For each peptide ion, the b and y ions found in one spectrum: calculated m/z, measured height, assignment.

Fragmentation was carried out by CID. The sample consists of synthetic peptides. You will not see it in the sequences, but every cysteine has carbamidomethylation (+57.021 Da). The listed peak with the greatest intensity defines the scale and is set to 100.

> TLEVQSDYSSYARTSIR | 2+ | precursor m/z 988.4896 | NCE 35
344.182 8 b3
375.235 3 y3
443.250 5 b4
476.283 14 y4
477.262 7 y8^2+
520.778 2 y9^2+
571.309 6 b5
602.309 100 y10^2+
632.384 2 y5
658.341 2 b6
659.823 9 y11^2+
703.421 8 y6
750.852 1 b13^2+
767.368 7 y13^2+
773.368 13 b7
801.376 2 b14^2+
816.902 94 y14^2+
844.892 2 b15^2+
866.484 7 y7
881.424 10 y15^2+
901.434 2 b16^2+
936.431 19 b8
937.966 12 y16^2+
953.516 9 y8
1023.463 22 b9
1040.548 3 y9
1203.612 50 y10
1318.639 1 y11
1405.671 2 y12
1500.697 13 b13
1601.744 1 b14
1688.776 3 b15
1801.860 14 b16

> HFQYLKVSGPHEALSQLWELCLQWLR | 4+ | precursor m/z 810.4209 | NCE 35
285.135 1 b2
288.203 6 y2
413.193 2 b3
438.231 4 y6^2+
474.282 41 y3
475.242 10 b12^3+
494.773 5 y7^2+
498.921 1 b13^3+
536.616 2 b14^3+
559.295 2 y8^2+
565.626 1 b15^3+
576.257 2 b4
602.341 32 y4
608.313 6 b16^3+
646.007 10 b17^3+
652.334 9 y9^2+
689.341 6 b5
694.691 3 y16^3+
708.034 18 b18^3+
708.876 12 y10^2+
712.359 5 b12^2+
715.425 16 y5
727.042 3 y17^3+
746.049 14 y18^3+
747.878 3 b13^2+
751.048 68 b19^3+
772.906 5 y11^2+
775.060 7 y19^3+
788.743 66 b20^3+
804.420 1 b14^2+
816.422 1 y12^2+
817.436 1 b6
842.086 8 b21^3+
847.936 3 b15^2+
850.781 2 y21^3+
872.964 2 y13^2+
875.456 34 y6
879.781 39 b22^3+
888.476 2 y22^3+
908.482 2 y14^2+
911.965 17 b16^2+
916.504 10 b7
922.467 100 b23^3+
942.830 5 y23^3+
968.507 33 b17^2+
984.494 57 b24^3+
985.516 26 y24^3+
988.540 19 y7
1003.536 4 b8
1022.188 61 b25^3+
1034.539 2 y25^3+
1041.533 4 y16^2+
1060.557 2 b9
1061.547 15 b18^2+
1090.059 1 y17^2+
1117.582 13 y8
1118.570 7 y18^2+
1126.068 19 b19^2+
1182.610 8 b20^2+
1262.626 4 b21^2+
1303.662 3 y9
1319.168 1 b22^2+
1383.197 2 b23^2+

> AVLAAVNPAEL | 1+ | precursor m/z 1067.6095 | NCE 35
355.234 3 b4
426.271 7 b5
429.234 9 y4
525.340 17 b6
543.277 20 y5
639.382 37 b7
642.346 4 y6
713.383 5 y7
736.435 3 b8
784.420 7 y8
807.472 11 b9
897.504 8 y9
936.515 100 b10
996.572 2 y10

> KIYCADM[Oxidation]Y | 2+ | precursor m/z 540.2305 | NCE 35
182.081 30 y1
242.186 9 b2
283.144 2 b4^2+
329.117 21 y2
376.176 2 b6^2+
405.250 48 b3
444.144 32 y3
449.694 57 b7^2+
515.181 24 y4
565.280 30 b4
636.317 41 b5
675.211 51 y5
751.344 33 b6
838.275 24 y6
898.380 100 b7

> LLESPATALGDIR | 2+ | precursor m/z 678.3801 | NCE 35
227.175 16 b2
288.203 23 y2
356.218 9 b3
403.230 4 y3
443.250 21 b4
457.259 12 y9^2+
460.251 25 y4
500.775 8 y10^2+
540.303 2 b5
565.296 16 y11^2+
573.336 21 y5
611.340 8 b6
621.838 9 y12^2+
644.373 18 y6
712.388 7 b7
745.420 13 y7
783.425 11 b8
816.457 6 y8
896.509 18 b9
913.510 100 y9
953.530 3 b10
1000.542 46 y10
1068.557 23 b11
1129.585 44 y11
1181.641 2 b12

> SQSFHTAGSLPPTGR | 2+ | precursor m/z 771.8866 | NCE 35
303.130 2 b3
380.175 2 b7^2+
408.685 2 b8^2+
430.241 10 y4
450.198 2 b4
452.201 2 b9^2+
527.294 100 y5
547.291 11 y11^2+
557.270 4 b11^2+
587.257 15 b5
605.796 2 b12^2+
620.825 4 y12^2+
640.378 17 y6
656.320 51 b13^2+
664.341 22 y13^2+
684.831 4 b14^2+
688.305 13 b6
727.410 15 y7
728.371 11 y14^2+
759.342 15 b7
784.431 32 y8
816.363 6 b8
855.468 31 y9
903.396 8 b9
956.516 38 y10
1016.480 45 b10
1093.575 20 y11
1113.532 5 b11
1210.585 2 b12
1240.643 2 y12
1311.633 3 b13
1327.675 6 y13
1368.654 2 b14

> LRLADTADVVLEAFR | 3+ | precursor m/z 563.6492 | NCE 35
175.119 2 y1
318.179 8 y5^2+
322.187 30 y2
367.713 11 y6^2+
371.216 3 b7^2+
393.224 27 y3
417.248 5 y7^2+
428.730 22 b8^2+
454.314 2 b4
474.761 5 y8^2+
478.264 57 b9^2+
510.280 4 y9^2+
522.267 59 y4
527.798 100 b10^2+
569.341 2 b5
584.340 32 b11^2+
635.351 78 y5
648.862 22 b12^2+
670.388 3 b6
684.380 28 b13^2+
734.420 33 y6
741.425 4 b7
757.914 14 b14^2+
833.488 2 y7
856.452 11 b8
948.515 3 y8
955.521 18 b9
1054.589 9 b10

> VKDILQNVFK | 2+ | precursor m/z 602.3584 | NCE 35
228.171 11 b2
294.181 9 y2
343.198 8 b3
393.250 3 y3
455.771 7 b8^2+
456.282 9 b4
507.293 11 y4
552.824 38 y9^2+
569.366 10 b5
635.351 20 y5
697.424 5 b6
748.435 36 y6
811.467 2 b7
861.519 22 y7
910.536 11 b8
976.546 100 y8
1057.604 10 b9

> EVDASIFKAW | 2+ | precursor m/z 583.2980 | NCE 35
205.097 22 y1
229.118 5 b2
276.134 20 y2
344.145 3 b3
404.229 29 y3
415.182 7 b4
469.243 3 y8^2+
481.253 1 b9^2+
502.214 8 b5
518.777 1 y9^2+
551.298 100 y4
615.298 10 b6
664.382 40 y5
751.414 49 y6
762.367 6 b7
822.451 8 y7
890.462 12 b8
937.478 25 y8
961.499 29 b9

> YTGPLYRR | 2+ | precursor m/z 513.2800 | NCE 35
175.119 36 y1
265.118 19 b2
304.187 17 y4^2+
322.140 4 b3
331.220 8 y2
352.714 39 y5^2+
381.224 100 y6^2+
419.193 1 b4
426.224 10 b7^2+
431.748 70 y7^2+
494.283 18 y3
532.277 4 b5
607.367 5 y4
695.340 7 b6
704.420 10 y5
761.442 27 y6
851.441 61 b7
862.489 5 y7

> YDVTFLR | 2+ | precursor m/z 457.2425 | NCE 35
175.119 12 y1
279.098 64 b2
288.203 11 y2
318.197 3 y5^2+
378.166 30 b3
435.271 32 y3
479.214 9 b4
536.319 73 y4
626.282 10 b5
635.388 100 y5
739.366 13 b6
750.414 13 y6

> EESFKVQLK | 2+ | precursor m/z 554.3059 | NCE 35
259.092 9 b2
260.197 14 y2
308.213 4 y5^2+
346.124 4 b3
381.747 8 y6^2+
388.255 19 y3
425.263 100 y7^2+
481.253 20 b8^2+
487.324 47 y4
489.785 62 y8^2+
493.193 2 b4
615.419 32 y5
621.288 2 b5
720.356 10 b6
762.487 22 y6
848.415 9 b7
849.519 63 y7
961.499 22 b8

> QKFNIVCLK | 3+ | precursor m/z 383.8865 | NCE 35
260.197 16 y2
316.182 24 b5^2+
365.716 8 b6^2+
420.228 56 y3
502.273 4 b8^2+
511.297 4 y8^2+
518.272 4 b4
519.296 100 y4
631.356 4 b5
632.380 4 y5